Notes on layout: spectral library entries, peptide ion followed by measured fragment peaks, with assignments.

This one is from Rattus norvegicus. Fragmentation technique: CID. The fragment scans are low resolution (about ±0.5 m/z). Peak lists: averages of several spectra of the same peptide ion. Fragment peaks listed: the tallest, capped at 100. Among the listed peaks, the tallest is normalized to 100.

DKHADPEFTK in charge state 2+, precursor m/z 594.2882
208.1 : 1;
209.0 : 3;
226.1 : 10 b2-H2O+;
227.2 : 2;
231.1 : 7 y2-NH3+;
244.2 : 5 b2+;
246.2 : 4;
247.1 : 1;
248.3 : 2 y2+;
306.2 : 3;
307.1 : 1;
316.1 : 2;
324.2 : 9;
330.2 : 1;
348.3 : 4;
354.2 : 1;
363.3 : 10 b3-H2O+;
364.3 : 2 b3-H2O+ iso1;
366.2 : 2;
367.2 : 2;
381.3 : 2;
394.0 : 2;
394.5 : 2;
395.2 : 5 y3+;
419.3 : 2;
423.1 : 2;
434.3 : 2;
435.3 : 1;
447.1 : 3;
448.4 : 1;
452.3 : 8 b4+;
462.2 : 1;
463.9 : 2;
464.7 : 1;
465.4 : 3;
472.9 : 100 y8++;
475.2 : 1;
500.0 : 2;
508.3 : 4;
510.1 : 2;
517.0 : 4;
519.1 : 1;
521.2 : 3;
522.1 : 2;
524.3 : 1;
528.1 : 5;
528.8 : 1;
529.8 : 1;
536.8 : 30 y9++;
537.4 : 10;
542.9 : 3;
545.5 : 2;
546.4 : 1;
547.6 : 1;
549.2 : 8 b5-H2O+;
550.3 : 5;
551.2 : 2;
554.8 : 3;
556.1 : 2;
557.0 : 1;
558.4 : 2;
559.5 : 2;
561.9 : 19;
562.6 : 9;
563.1 : 5;
567.2 : 61 b5+;
568.2 : 14 b5+ iso1;
572.2 : 2;
575.6 : 14;
576.3 : 19;
577.4 : 9;
581.1 : 2;
582.3 : 3;
585.2 : 46 prec-H2O++;
585.9 : 18;
603.5 : 3;
621.3 : 87 y5+;
622.4 : 19 y5+ iso1;
707.5 : 3;
717.4 : 4;
736.4 : 10 y6+;
737.3 : 3 y6+ iso1;
742.8 : 1;
775.4 : 1;
793.4 : 3 b7+;
794.3 : 2 b7+ iso1;
798.5 : 2;
807.4 : 25 y7+;
808.4 : 7 y7+ iso1;
834.2 : 2;
922.5 : 3 b8-H2O+;
923.5 : 1 b8-H2O+ iso1;
926.4 : 2;
927.4 : 1;
940.5 : 3 b8+;
941.3 : 1;
944.4 : 42 y8+;
945.4 : 18 y8+ iso1;
1041.3 : 4;
1042.3 : 1
Confidence in the match: confident

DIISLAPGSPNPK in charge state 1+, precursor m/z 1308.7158
435.2 : 2;
436.2 : 3;
437.2 : 2;
438.3 : 2;
453.2 : 7;
454.3 : 1;
455.3 : 14 y4+;
456.4 : 2 y4+ iso1;
489.3 : 1;
506.3 : 2;
507.2 : 3;
524.3 : 7;
525.3 : 1;
542.3 : 4;
543.5 : 1;
550.2 : 1;
568.3 : 4;
581.4 : 1;
595.4 : 2;
599.3 : 1;
613.4 : 2;
660.5 : 2;
661.3 : 2;
678.3 : 22 y7-H2O+;
679.4 : 8 y7-H2O+ iso1;
680.4 : 1;
696.3 : 100 y7+;
697.4 : 24 y7+ iso1;
731.3 : 1;
732.5 : 1;
749.4 : 9 b8-H2O+ or y8-H2O+;
750.4 : 3;
767.4 : 23 b8+ or y8+;
768.4 : 5;
836.3 : 2;
854.4 : 2;
880.5 : 5 y9+;
881.5 : 1 y9+ iso1;
949.6 : 2;
950.5 : 1;
967.5 : 11 y10+;
968.6 : 3 y10+ iso1;
1047.4 : 3;
1048.5 : 1;
1080.6 : 5 y11+;
1081.5 : 1 y11+ iso1;
1175.5 : 2;
1193.6 : 20 y12+;
1194.6 : 9 y12+ iso1;
1265.6 : 2;
1272.6 : 3;
1273.6 : 5;
1278.6 : 4;
1279.7 : 2;
1290.6 : 60 prec-H2O+;
1291.6 : 47;
1292.6 : 8
Confidence in the match: confident

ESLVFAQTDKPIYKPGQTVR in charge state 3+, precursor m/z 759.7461
281.1 : 6;
282.1 : 4;
312.2 : 5 b3-H2O+;
329.3 : 3;
383.2 : 4;
411.2 : 7 b4-H2O+;
429.2 : 4 b4+;
430.3 : 4;
484.3 : 4;
555.3 : 3;
558.2 : 7;
560.4 : 3;
563.3 : 4;
568.3 : 4;
572.3 : 5;
573.3 : 10 b15+++;
580.1 : 14 y10++;
581.0 : 4;
587.1 : 13;
607.7 : 3;
611.4 : 3;
616.4 : 9;
617.3 : 23 y16+++;
629.3 : 6;
630.5 : 7;
635.2 : 7;
644.2 : 87 y11++;
645.1 : 8;
647.4 : 3 b6+;
650.4 : 16 y17+++;
657.4 : 78 y6+;
658.4 : 20 y6+ iso1;
664.4 : 13;
665.4 : 7;
667.3 : 3;
684.4 : 4;
688.1 : 13 y18+++;
692.8 : 4;
701.8 : 16 y12++ or b19+++;
702.6 : 7;
706.7 : 6;
715.4 : 5;
716.6 : 6;
717.3 : 6;
718.4 : 3;
723.4 : 4;
724.4 : 8;
726.5 : 4;
732.5 : 5;
733.3 : 3;
736.2 : 5;
737.0 : 4;
737.6 : 4;
738.2 : 4;
739.3 : 4;
741.3 : 22;
742.2 : 20;
743.2 : 6;
745.5 : 4;
746.5 : 5;
748.1 : 21;
750.2 : 11;
751.1 : 11;
752.1 : 4;
785.5 : 7 y7+;
807.3 : 15 y14-H2O++ or y14-NH3++;
808.1 : 8;
816.2 : 18 y14++;
817.1 : 3;
834.4 : 5;
837.4 : 4;
842.7 : 5;
846.4 : 5;
851.7 : 55 y15++;
852.6 : 11;
854.4 : 4;
879.4 : 3;
916.3 : 9 y16-H2O++ or y16-NH3++;
917.3 : 5;
925.3 : 100 y16++;
926.1 : 17;
948.5 : 8 y8+;
965.7 : 3;
973.3 : 4;
974.8 : 25 y17++;
975.6 : 6;
991.4 : 5 b9+;
1031.3 : 6 y18++;
1031.8 : 3;
1045.5 : 4;
1064.5 : 3;
1075.5 : 3;
1088.4 : 4;
1158.6 : 7 y10+;
1159.7 : 5 y10+ iso1;
1172.6 : 4;
1192.6 : 4;
1274.5 : 7;
1275.5 : 5;
1492.7 : 3 b13+
Confidence in the match: confident

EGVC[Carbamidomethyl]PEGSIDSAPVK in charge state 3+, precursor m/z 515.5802
175.1 : 11;
187.2 : 18 b2+;
215.1 : 8;
242.2 : 6;
272.2 : 4;
273.2 : 12;
276.2 : 16;
286.2 : 4 b3+;
292.3 : 3;
301.1 : 28;
303.3 : 4;
304.2 : 9;
328.2 : 6;
337.0 : 8;
343.2 : 6 y3+;
354.3 : 4;
356.2 : 6;
365.4 : 8;
383.3 : 6;
396.0 : 5;
399.8 : 19 b8-H2O++ or y8-H2O++;
400.3 : 5;
401.2 : 11;
402.3 : 4;
405.1 : 4;
408.7 : 19 b8++ or y8++;
409.4 : 7;
414.4 : 14 y4+;
419.3 : 4;
424.1 : 3;
428.1 : 20;
440.2 : 5;
442.1 : 6;
446.1 : 11 b4+;
447.3 : 8;
451.5 : 10;
456.1 : 39 b9-H2O++;
457.2 : 4;
458.4 : 5;
461.9 : 3;
465.0 : 22;
471.2 : 3;
479.0 : 15;
480.2 : 28;
481.4 : 5;
484.0 : 8;
488.6 : 4;
492.6 : 7;
493.4 : 5;
494.3 : 4;
495.2 : 4;
496.7 : 23;
497.2 : 54;
498.2 : 38;
499.4 : 8;
500.0 : 5;
501.2 : 16 y5+;
502.3 : 29;
503.6 : 77;
504.5 : 5;
506.0 : 100;
507.0 : 24;
529.0 : 4;
541.4 : 48;
550.3 : 40 y11++;
566.3 : 9 b11++;
579.1 : 4;
581.1 : 4;
589.3 : 8;
592.9 : 8 b12-H2O++;
598.3 : 6;
599.3 : 4;
600.4 : 4;
601.7 : 6;
616.3 : 99 y6+;
617.4 : 8 y6+ iso1;
621.3 : 4;
630.5 : 15 y12++;
641.6 : 5;
650.4 : 6;
657.9 : 13;
658.6 : 5;
672.1 : 4;
679.4 : 13;
680.0 : 16 y13++;
690.7 : 4;
699.7 : 13;
702.6 : 4;
708.2 : 4;
729.5 : 35 y7+;
730.5 : 26;
731.5 : 5;
737.4 : 5;
755.4 : 24;
773.5 : 4;
798.2 : 18;
816.3 : 89 b8+ or y8+;
817.4 : 6;
818.4 : 3;
892.5 : 18
Confidence in the match: confident

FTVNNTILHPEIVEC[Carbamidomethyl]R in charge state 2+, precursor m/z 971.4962
335.2 : 8 y2+;
464.3 : 3;
563.3 : 6 y4+;
607.3 : 2;
642.2 : 3;
659.4 : 2;
660.3 : 2;
676.4 : 8 y5+;
677.4 : 4;
721.4 : 2;
732.3 : 2;
737.4 : 2;
738.3 : 3;
739.3 : 2;
740.7 : 2;
741.5 : 6;
745.5 : 2;
754.5 : 3;
755.3 : 5;
756.4 : 3;
772.4 : 4 b7-H2O+;
773.4 : 5 b7-NH3+;
789.5 : 3;
790.4 : 2 b7+;
798.1 : 6;
798.6 : 5;
805.5 : 3;
839.4 : 2;
840.4 : 2;
842.4 : 2;
847.6 : 6;
848.6 : 2;
850.5 : 2;
851.4 : 2;
867.5 : 3;
868.4 : 6;
869.5 : 4;
884.5 : 2;
885.5 : 6;
886.5 : 7 b8-NH3+;
887.5 : 3 b8-NH3+ iso1;
898.1 : 2;
902.4 : 100 y7+;
903.4 : 45;
904.5 : 11;
908.7 : 2;
917.7 : 4;
918.3 : 9;
919.2 : 31;
926.9 : 2;
934.5 : 4;
935.3 : 9;
937.1 : 3;
940.3 : 2;
941.3 : 2;
941.7 : 2;
944.7 : 3;
945.8 : 3;
947.2 : 2;
948.1 : 2;
949.7 : 4;
950.2 : 3;
952.2 : 4;
953.8 : 15;
954.7 : 18;
955.4 : 4;
961.2 : 3;
962.3 : 4;
995.5 : 3;
996.5 : 2;
1005.5 : 3;
1006.6 : 2;
1012.5 : 6 a9+;
1013.5 : 3;
1021.4 : 3 y8-H2O+;
1022.5 : 12 b9-H2O+;
1023.5 : 15 b9-NH3+;
1024.5 : 6 b9-NH3+ iso1;
1039.4 : 58 y8+;
1040.5 : 65 b9+;
1041.4 : 26 b9+ iso1;
1042.5 : 5;
1152.5 : 38 y9+;
1153.5 : 19 y9+ iso1;
1154.6 : 6;
1170.8 : 5;
1265.6 : 11 y10+;
1266.6 : 9 b11+;
1267.6 : 4 b11+ iso1;
1366.6 : 4 y11+;
1367.7 : 3 y11+ iso1;
1379.6 : 4 b12+;
1380.6 : 3 b12+ iso1;
1478.7 : 3 b13+;
1479.8 : 2 b13+ iso1;
1480.8 : 3 y12+;
1590.7 : 2 b14-NH3+;
1607.7 : 7 b14+;
1608.6 : 6 b14+ iso1;
1609.8 : 2
Confidence in the match: confident

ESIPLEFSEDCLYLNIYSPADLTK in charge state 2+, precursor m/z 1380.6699
476.3 : 3 y4+;
522.3 : 4 b5-H2O+;
626.4 : 5 y6-H2O+;
644.4 : 43 y6+;
645.6 : 6 y6+ iso1;
651.2 : 4 b6-H2O+;
669.3 : 4 b6+;
703.7 : 3;
713.2 : 5 y7-H2O+;
731.4 : 70 y7+;
732.4 : 11 y7+ iso1;
798.4 : 5;
818.3 : 10;
819.6 : 3;
876.5 : 4 y8-H2O+;
894.4 : 61 y8+;
895.5 : 13 y8+ iso1;
921.4 : 3;
1007.6 : 35 y9+;
1008.6 : 9 y9+ iso1;
1014.4 : 4 b9-H2O+;
1016.4 : 4;
1034.3 : 9;
1086.5 : 3;
1103.5 : 11 y10-H2O+;
1104.5 : 7;
1121.5 : 86 y10+;
1122.5 : 23 y10+ iso1;
1147.6 : 5 b10+;
1179.2 : 3;
1197.3 : 13;
1198.5 : 7;
1207.3 : 20;
1208.5 : 6;
1216.3 : 100 y21++;
1217.3 : 9;
1217.7 : 10;
1232.4 : 8 b11-H2O+;
1234.5 : 65 y11+;
1235.6 : 23 y11+ iso1;
1250.5 : 3 b11+;
1272.9 : 13 y22++;
1308.1 : 6;
1310.4 : 11;
1311.4 : 5;
1316.8 : 3;
1326.6 : 4;
1327.5 : 6;
1328.5 : 4;
1345.4 : 24 b12-H2O+;
1346.5 : 9 b12-H2O+ iso1;
1349.4 : 4;
1354.5 : 5;
1361.2 : 4;
1362.7 : 15;
1363.6 : 11;
1397.6 : 5 y12+;
1423.9 : 3;
1424.5 : 4;
1439.7 : 5;
1473.0 : 4;
1492.4 : 7;
1493.6 : 5;
1508.4 : 28 b13-H2O+;
1509.4 : 12 b13-H2O+ iso1;
1510.6 : 13 y13+;
1511.7 : 4 y13+ iso1;
1526.6 : 9 b13+;
1527.3 : 3;
1537.6 : 9;
1538.5 : 3;
1613.7 : 13 y14+;
1614.9 : 7;
1621.4 : 22;
1622.5 : 10;
1639.5 : 6 b14+;
1640.5 : 4 b14+ iso1;
1683.7 : 4;
1700.6 : 8;
1701.6 : 4;
1719.7 : 4;
1728.7 : 13 y15+;
1729.9 : 6;
1735.6 : 7 b15-H2O+;
1737.0 : 5;
1753.6 : 13 b15+;
1754.5 : 4 b15+ iso1;
1787.6 : 5;
1831.6 : 5;
1848.7 : 25 b16-H2O+;
1849.9 : 14;
1857.8 : 10 y16+;
1858.9 : 5 y16+ iso1;
1866.6 : 16 b16+;
1867.8 : 8;
1882.7 : 4;
1944.9 : 21 y17+;
1945.7 : 9;
1994.1 : 3;
1995.0 : 6
Confidence in the match: confident